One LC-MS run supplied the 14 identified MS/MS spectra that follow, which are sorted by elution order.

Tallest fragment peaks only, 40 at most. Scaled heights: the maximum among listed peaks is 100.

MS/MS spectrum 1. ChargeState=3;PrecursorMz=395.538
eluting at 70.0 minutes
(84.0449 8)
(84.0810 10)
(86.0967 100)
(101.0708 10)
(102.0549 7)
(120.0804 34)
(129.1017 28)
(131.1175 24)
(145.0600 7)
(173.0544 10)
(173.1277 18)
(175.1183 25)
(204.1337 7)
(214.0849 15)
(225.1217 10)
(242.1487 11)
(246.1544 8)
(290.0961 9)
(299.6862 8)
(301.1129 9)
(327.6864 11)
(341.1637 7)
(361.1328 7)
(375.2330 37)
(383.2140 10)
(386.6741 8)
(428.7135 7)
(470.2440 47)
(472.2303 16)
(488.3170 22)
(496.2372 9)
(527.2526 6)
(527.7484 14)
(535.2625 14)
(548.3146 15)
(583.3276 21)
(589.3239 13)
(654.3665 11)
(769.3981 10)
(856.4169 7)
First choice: LQSSDALSHAR
Assignment confidence: almost certain
Theoretical neutral mass: 1183.5945 Da
Marked peaks: 84.0449: immonium Q-NH3 | 86.0967: immonium L/I | 101.0708: immonium Q | 175.1183: y1 | 225.1217: b2-NH3 | 242.1487: b2 | 246.1544: y2 | 290.0961: int SSD | 327.6864: y6²⁺ | 361.1328: int SSDA | 383.2140: y3 | 428.7135: y8²⁺ | 470.2440: y4 | 472.2303: y9²⁺ | 527.2526: y10-H2O²⁺ | 527.7484: y10-NH3²⁺ | 583.3276: y5 | 654.3665: y6 | 769.3981: y7 | 856.4169: y8

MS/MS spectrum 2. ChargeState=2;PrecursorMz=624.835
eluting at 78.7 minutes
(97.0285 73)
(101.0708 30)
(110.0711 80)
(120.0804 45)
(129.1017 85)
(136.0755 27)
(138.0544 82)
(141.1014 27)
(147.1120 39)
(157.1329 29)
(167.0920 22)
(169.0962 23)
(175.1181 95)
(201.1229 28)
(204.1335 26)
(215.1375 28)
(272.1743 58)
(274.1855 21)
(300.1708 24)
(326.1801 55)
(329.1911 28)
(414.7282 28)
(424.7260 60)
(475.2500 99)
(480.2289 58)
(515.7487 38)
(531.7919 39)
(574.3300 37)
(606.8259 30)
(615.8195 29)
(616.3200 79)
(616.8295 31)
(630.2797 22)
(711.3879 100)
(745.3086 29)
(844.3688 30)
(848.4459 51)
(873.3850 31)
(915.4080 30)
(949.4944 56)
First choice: WLTHHNLATR
Assignment confidence: almost certain
Theoretical neutral mass: 1247.6523 Da
Marked peaks: 110.0711: immonium H | 175.1181: y1 | 215.1375: int LT | 272.1743: a2 | 300.1708: b2 | 329.1911: y3-H2O | 424.7260: y7²⁺ | 475.2500: y8²⁺ | 531.7919: y9²⁺ | 574.3300: y5 | 616.3200: prec-NH3²⁺ | 711.3879: y6 | 848.4459: y7 | 949.4944: y8

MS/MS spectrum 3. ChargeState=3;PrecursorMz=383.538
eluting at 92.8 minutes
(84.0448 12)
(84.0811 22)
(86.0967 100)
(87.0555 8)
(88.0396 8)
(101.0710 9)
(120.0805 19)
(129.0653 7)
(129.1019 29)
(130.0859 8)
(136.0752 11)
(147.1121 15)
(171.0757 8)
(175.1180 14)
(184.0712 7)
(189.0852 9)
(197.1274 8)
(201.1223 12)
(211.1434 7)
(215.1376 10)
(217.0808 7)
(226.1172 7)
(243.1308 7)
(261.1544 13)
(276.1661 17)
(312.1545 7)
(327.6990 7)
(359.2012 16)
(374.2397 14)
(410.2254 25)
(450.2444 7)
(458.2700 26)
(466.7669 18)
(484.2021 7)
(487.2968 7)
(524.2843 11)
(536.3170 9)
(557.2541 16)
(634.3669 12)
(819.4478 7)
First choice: TDIGQFKPSR
Assignment confidence: almost certain
Theoretical neutral mass: 1147.5986 Da
Marked peaks: 84.0448: immonium Q-NH3 | 84.0811: immonium K-NH3 | 86.0967: immonium L/I | 88.0396: immonium D | 101.0710: immonium Q | 120.0805: immonium F | 175.1180: y1 | 189.0852: a2 | 217.0808: b2 | 312.1545: b3-H2O | 359.2012: y3 | 410.2254: y7²⁺ | 466.7669: y8²⁺ | 487.2968: y4 | 524.2843: y9²⁺ | 634.3669: y5 | 819.4478: y7

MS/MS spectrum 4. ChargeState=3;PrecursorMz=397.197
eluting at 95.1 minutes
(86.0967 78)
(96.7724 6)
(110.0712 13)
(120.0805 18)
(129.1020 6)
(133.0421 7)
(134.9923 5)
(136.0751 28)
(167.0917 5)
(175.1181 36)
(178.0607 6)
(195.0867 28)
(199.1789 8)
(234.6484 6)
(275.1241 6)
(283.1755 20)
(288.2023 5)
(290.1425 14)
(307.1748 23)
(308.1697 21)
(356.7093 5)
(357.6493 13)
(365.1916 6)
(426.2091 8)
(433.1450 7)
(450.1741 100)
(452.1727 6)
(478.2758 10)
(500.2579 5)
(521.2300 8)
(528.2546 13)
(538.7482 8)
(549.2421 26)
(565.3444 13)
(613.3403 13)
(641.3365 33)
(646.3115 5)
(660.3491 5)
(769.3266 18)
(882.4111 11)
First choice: IGHLGYVC(+57.02)DR
Assignment confidence: almost certain
Theoretical neutral mass: 1188.5710 Da
Marked peaks: 86.0967: immonium L/I | 110.0712: immonium H | 133.0421: immonium C(cam) | 136.0751: immonium Y | 167.0917: int GH-CO | 175.1181: y1 | 195.0867: int GH | 275.1241: y4²⁺ | 290.1425: y2 | 308.1697: b3 | 365.1916: int GHLG | 433.1450: y3-NH3 | 450.1741: y3 | 478.2758: b5 | 538.7482: y9²⁺ | 549.2421: y4 | 613.3403: a6 | 641.3365: b6 | 769.3266: y6 | 882.4111: y7

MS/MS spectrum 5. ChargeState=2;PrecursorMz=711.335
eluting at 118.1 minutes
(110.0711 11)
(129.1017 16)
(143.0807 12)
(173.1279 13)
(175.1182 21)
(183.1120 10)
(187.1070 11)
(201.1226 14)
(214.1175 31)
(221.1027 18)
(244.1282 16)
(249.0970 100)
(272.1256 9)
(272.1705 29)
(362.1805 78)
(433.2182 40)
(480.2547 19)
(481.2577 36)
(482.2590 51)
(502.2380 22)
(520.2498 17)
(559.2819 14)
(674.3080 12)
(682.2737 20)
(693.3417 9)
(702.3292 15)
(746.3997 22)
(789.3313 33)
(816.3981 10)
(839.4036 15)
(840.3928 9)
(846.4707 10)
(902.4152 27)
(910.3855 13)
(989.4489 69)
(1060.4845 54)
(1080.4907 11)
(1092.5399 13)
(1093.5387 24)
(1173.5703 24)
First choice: (-17.03)-QHLASLDDEASPR
Assignment confidence: almost certain
Theoretical neutral mass: 1420.6583 Da
Marked peaks: 110.0711: immonium H | 173.1279: int SL-CO | 175.1182: y1 | 183.1120: int SL-H2O | 201.1226: int SL | 221.1027: a2 | 249.0970: b2 | 272.1705: y2 | 362.1805: b3 | 433.2182: b4 | 502.2380: b5-H2O | 520.2498: b5 | 559.2819: y5 | 674.3080: y6 | 702.3292: prec-H2O²⁺ | 789.3313: y7 | 902.4152: y8 | 989.4489: y9 | 1060.4845: y10 | 1173.5703: y11

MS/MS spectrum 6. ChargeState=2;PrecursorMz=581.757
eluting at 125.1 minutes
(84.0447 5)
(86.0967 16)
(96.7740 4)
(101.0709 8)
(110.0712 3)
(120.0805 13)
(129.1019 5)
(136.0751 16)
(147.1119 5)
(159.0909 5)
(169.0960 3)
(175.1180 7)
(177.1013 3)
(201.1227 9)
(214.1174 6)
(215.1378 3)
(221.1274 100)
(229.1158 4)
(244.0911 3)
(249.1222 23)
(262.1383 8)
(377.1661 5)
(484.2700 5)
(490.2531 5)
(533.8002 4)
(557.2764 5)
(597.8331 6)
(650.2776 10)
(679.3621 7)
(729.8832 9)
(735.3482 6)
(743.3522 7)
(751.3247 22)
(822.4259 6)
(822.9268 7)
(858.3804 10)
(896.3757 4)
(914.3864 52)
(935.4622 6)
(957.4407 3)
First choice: TFYTC(+57.02)LDDK
Assignment confidence: almost certain
Theoretical neutral mass: 1161.5012 Da
Marked peaks: 86.0967: immonium L/I | 120.0805: immonium F | 129.1019: y1-H2O | 136.0751: immonium Y | 147.1119: y1 | 201.1227: int LD-CO | 221.1274: a2 | 229.1158: int LD | 249.1222: b2 | 262.1383: y2 | 377.1661: y3 | 490.2531: y4 | 650.2776: y5 | 751.3247: y6 | 896.3757: y7-H2O | 914.3864: y7

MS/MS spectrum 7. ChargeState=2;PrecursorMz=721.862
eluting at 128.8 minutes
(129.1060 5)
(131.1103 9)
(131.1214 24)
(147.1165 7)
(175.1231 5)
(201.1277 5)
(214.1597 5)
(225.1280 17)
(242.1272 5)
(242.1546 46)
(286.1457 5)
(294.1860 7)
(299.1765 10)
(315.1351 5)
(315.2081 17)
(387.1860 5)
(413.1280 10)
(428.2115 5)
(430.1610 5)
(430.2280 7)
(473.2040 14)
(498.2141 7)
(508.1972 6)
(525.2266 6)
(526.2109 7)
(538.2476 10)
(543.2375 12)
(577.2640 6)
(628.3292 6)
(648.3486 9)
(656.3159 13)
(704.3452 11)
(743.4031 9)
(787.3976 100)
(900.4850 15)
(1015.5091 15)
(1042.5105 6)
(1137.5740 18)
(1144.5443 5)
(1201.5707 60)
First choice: LQGEDIPLM(+15.99)DPAK
Assignment confidence: almost certain
Theoretical neutral mass: 1441.7123 Da
Marked peaks: 428.2115: b4 | 430.2280: y4 | 473.2040: int PLM(+15.99)D | 525.2266: b5-H2O | 526.2109: b5-NH3 | 543.2375: b5 | 577.2640: y5 | 628.3292: a6 | 656.3159: b6 | 787.3976: y7 | 900.4850: y8 | 1015.5091: y9 | 1137.5740: y11-CH4SO | 1144.5443: y10 | 1201.5707: y11

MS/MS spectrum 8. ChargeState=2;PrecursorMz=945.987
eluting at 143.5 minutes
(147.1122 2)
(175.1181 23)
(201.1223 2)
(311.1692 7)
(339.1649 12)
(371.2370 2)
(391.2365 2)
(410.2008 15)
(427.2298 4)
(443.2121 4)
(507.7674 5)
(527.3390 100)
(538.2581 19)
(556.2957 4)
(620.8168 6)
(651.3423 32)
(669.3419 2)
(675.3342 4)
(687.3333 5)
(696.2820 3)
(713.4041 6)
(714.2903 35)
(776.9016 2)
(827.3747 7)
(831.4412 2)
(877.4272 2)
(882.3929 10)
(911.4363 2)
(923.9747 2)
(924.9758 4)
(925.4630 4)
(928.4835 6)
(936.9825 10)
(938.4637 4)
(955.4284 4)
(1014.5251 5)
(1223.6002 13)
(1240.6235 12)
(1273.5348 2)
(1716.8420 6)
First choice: (-17.03)-QAGVAQLPEATEADPVRR
Assignment confidence: highly likely
Theoretical neutral mass: 1889.9595 Da
Marked peaks: 175.1181: y1 | 311.1692: a4 | 339.1649: b4 | 410.2008: b5 | 507.7674: y9²⁺ | 527.3390: y4 | 538.2581: b6 | 620.8168: y11²⁺ | 651.3423: b7 | 713.4041: y6 | 776.9016: y14²⁺ | 877.4272: b9 | 936.9825: prec-H2O²⁺ | 1014.5251: y9 | 1223.6002: y11-NH3 | 1240.6235: y11 | 1716.8420: b17

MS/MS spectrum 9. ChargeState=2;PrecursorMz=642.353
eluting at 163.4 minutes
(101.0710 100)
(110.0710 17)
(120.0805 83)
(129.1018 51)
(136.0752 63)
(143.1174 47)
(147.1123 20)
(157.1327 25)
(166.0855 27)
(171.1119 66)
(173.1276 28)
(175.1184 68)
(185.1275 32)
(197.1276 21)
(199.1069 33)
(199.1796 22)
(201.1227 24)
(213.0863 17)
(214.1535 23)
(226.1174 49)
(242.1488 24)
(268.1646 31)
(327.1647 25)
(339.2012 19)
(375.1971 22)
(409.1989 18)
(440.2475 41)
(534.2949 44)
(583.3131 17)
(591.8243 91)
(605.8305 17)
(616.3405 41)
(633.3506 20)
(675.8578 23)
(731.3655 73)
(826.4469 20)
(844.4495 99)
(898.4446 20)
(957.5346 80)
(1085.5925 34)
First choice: TPQLLDQLAER
Assignment confidence: almost certain
Theoretical neutral mass: 1282.6881 Da
Marked peaks: 101.0710: immonium Q | 157.1327: int LA-CO | 171.1119: a2 | 175.1184: y1 | 185.1275: int LA | 199.1069: b2 | 214.1535: int QL-CO | 226.1174: int PQ | 242.1488: int QL | 327.1647: b3 | 339.2012: int PQL | 375.1971: y3 | 440.2475: b4 | 534.2949: y9-H2O²⁺ | 583.3131: y10-NH3²⁺ | 591.8243: y10²⁺ | 616.3405: y5 | 731.3655: y6 | 844.4495: y7 | 957.5346: y8 | 1085.5925: y9

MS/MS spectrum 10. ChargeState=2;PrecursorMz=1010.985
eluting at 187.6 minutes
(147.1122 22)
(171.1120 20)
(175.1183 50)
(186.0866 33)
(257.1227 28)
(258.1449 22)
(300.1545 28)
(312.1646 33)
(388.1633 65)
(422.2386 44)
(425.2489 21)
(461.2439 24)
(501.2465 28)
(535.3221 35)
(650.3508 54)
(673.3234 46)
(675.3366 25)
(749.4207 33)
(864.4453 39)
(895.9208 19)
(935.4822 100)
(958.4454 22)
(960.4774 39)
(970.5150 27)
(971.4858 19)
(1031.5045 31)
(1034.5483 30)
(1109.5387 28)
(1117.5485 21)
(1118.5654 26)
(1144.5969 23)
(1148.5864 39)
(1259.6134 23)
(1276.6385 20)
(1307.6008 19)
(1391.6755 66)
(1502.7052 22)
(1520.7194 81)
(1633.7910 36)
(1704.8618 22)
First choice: GGAMALEDQNVADVDLFQK
Assignment confidence: almost certain
Theoretical neutral mass: 2019.9572 Da
Marked peaks: 147.1122: y1 | 171.1120: int VA | 186.0866: b3 | 258.1449: y2-NH3 | 388.1633: b5 | 422.2386: y3 | 501.2465: b6 | 535.3221: y4 | 650.3508: y5 | 749.4207: y6 | 864.4453: y7 | 935.4822: y8 | 1034.5483: y9 | 1148.5864: y10 | 1259.6134: y11-NH3 | 1276.6385: y11 | 1391.6755: y12 | 1502.7052: y13-H2O | 1520.7194: y13 | 1633.7910: y14

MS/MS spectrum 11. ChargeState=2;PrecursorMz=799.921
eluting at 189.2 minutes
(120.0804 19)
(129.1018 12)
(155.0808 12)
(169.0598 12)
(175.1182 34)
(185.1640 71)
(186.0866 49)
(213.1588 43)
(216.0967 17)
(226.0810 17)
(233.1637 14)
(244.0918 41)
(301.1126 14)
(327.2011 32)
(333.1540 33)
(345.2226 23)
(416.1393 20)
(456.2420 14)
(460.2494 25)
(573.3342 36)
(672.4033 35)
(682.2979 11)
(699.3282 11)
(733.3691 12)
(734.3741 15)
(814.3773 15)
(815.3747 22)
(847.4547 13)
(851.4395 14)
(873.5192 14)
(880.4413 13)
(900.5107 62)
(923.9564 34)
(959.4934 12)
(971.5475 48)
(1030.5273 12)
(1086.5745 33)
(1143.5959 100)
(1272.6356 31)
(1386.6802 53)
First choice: LVNEGDAVEVLDAVR
Assignment confidence: almost certain
Theoretical neutral mass: 1597.8312 Da
Marked peaks: 175.1182: y1 | 185.1640: a2 | 213.1588: b2 | 216.0967: int NE-CO | 226.0810: int NE-H2O | 244.0918: int NE | 301.1126: int NEG | 327.2011: b3 | 345.2226: y3 | 416.1393: int NEGD | 456.2420: b4 | 460.2494: y4 | 573.3342: y5 | 672.4033: y6 | 682.2979: b7-NH3 | 699.3282: b7 | 734.3741: y14-H2O²⁺ | 900.5107: y8 | 971.5475: y9 | 1086.5745: y10 | 1143.5959: y11 | 1272.6356: y12 | 1386.6802: y13

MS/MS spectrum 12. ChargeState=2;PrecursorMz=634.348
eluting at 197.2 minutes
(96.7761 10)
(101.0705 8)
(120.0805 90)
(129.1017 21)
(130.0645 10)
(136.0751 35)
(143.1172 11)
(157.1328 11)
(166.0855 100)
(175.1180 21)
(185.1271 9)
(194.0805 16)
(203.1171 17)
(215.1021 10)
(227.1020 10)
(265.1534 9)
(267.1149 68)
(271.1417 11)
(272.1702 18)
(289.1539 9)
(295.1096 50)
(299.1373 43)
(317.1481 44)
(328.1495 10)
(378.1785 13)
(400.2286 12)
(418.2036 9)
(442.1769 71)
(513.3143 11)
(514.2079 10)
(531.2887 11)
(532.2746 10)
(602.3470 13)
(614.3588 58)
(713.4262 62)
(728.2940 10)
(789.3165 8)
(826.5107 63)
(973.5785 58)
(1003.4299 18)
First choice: M(+15.99)FFLVTLQPR
Assignment confidence: almost certain
Theoretical neutral mass: 1266.6795 Da
Marked peaks: 101.0705: immonium Q | 120.0805: immonium F | 175.1180: y1 | 267.1149: a2 | 272.1702: y2 | 295.1096: b2 | 378.1785: b3-CH4SO | 400.2286: y3 | 442.1769: b3 | 513.3143: y4 | 602.3470: prec-CH4SO²⁺ | 614.3588: y5 | 713.4262: y6 | 826.5107: y7 | 973.5785: y8

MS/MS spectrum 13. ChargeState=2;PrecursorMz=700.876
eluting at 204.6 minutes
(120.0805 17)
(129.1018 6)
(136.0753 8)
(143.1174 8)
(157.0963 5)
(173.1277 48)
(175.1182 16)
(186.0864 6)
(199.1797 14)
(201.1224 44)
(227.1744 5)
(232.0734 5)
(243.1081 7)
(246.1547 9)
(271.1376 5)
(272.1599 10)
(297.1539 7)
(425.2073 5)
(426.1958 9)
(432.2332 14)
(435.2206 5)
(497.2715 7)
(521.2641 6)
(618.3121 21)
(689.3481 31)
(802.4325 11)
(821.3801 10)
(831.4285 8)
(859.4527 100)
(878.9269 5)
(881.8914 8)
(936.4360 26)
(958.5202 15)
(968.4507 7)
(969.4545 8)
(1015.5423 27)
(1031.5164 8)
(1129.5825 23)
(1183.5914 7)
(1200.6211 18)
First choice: SLANGVGLAWWAR
Assignment confidence: almost certain
Theoretical neutral mass: 1399.7361 Da
Marked peaks: 129.1018: int GV-CO | 157.0963: int GV | 173.1277: a2 | 175.1182: y1 | 186.0864: int AN | 201.1224: b2 | 243.1081: int ANG | 246.1547: y2 | 271.1376: int NGV | 272.1599: b3 | 425.2073: b5-H2O | 426.1958: b5-NH3 | 432.2332: y3 | 618.3121: y4 | 689.3481: y5 | 802.4325: y6 | 859.4527: y7 | 958.5202: y8 | 1015.5423: y9 | 1129.5825: y10 | 1183.5914: y11-NH3 | 1200.6211: y11

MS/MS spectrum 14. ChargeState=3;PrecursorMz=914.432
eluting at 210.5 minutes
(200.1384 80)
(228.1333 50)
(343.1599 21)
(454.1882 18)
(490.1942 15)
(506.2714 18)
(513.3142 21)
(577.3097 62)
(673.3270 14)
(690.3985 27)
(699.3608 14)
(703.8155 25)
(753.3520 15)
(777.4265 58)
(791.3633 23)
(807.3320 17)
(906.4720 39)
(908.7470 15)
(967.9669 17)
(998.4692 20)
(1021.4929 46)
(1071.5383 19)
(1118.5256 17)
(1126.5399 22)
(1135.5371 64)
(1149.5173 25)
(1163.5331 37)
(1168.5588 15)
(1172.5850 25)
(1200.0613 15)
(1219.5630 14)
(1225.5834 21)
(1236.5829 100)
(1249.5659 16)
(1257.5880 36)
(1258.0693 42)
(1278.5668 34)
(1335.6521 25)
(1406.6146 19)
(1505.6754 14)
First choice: NLDM(+15.99)SMVDKVEQVTNDESIAM(+15.99)ALR
Assignment confidence: almost certain
Theoretical neutral mass: 2740.2718 Da
Marked peaks: 200.1384: a2 | 228.1333: b2 | 343.1599: b3 | 490.1942: b4 | 506.2714: y4 | 513.3142: y5-CH4SO | 577.3097: y5 | 690.3985: y6 | 703.8155: b12²⁺ | 753.3520: b13²⁺ | 777.4265: y7 | 807.3320: b7 | 906.4720: y8 | 908.7470: prec-NH3³⁺ | 967.9669: y17²⁺ | 1021.4929: y9 | 1071.5383: y10-CH4SO | 1126.5399: y20²⁺ | 1135.5371: y10 | 1149.5173: b10 | 1172.5850: y11-CH4SO | 1200.0613: y21²⁺ | 1219.5630: y11-NH3 | 1225.5834: y22-CH4SO²⁺ | 1236.5829: y11 | 1257.5880: y22²⁺ | 1278.5668: b11 | 1335.6521: y12 | 1406.6146: b12 | 1505.6754: b13

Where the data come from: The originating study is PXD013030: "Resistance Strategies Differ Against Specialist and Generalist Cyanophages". Conditions of this sample: organism: Synechococcus; treatment: cyanophage infection. Enzymatic digestion was performed using trypsin. The peptide ions were fragmented by HCD; the mass spectrometer was Q Exactive.